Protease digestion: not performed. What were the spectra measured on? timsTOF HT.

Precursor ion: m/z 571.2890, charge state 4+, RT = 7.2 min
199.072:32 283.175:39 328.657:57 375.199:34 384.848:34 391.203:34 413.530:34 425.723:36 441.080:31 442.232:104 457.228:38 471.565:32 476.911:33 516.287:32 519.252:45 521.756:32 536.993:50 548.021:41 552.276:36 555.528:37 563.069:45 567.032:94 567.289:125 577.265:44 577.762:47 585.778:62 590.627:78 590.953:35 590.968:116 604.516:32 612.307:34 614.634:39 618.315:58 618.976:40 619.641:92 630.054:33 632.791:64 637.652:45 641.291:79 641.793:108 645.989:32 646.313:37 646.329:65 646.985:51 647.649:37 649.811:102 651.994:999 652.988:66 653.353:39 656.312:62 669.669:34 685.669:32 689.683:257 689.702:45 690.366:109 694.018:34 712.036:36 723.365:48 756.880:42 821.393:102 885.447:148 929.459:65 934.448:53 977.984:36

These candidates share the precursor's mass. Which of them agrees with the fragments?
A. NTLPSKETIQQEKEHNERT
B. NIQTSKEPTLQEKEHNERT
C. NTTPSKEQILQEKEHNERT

A. Matched b and y ions by option: 16 for A, 9 for B and 9 for C.

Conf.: 99%
Peak labels: b2-NH3 at 199.07; y5++ at 328.66; internal PSKE at 442.23; y7++ at 457.23; y4 at 519.25; y8++ at 521.76; precursor-NH3++++ at 567.03; y9-NH3++ at 577.27; y9-NH3++ 13C at 577.76; y9++ at 585.78; y14+++ at 590.63; b11-NH3++ at 612.31; y15+++ at 619.64; y10-NH3++ at 641.29; y10-NH3++ 13C at 641.79; y10++ at 649.81; y16+++ at 651.99; y5 at 656.31; b17+++ at 669.67; y17+++ at 689.68; y18+++ at 723.37; y12++ at 756.88; y13++ at 821.39; y14++ at 885.45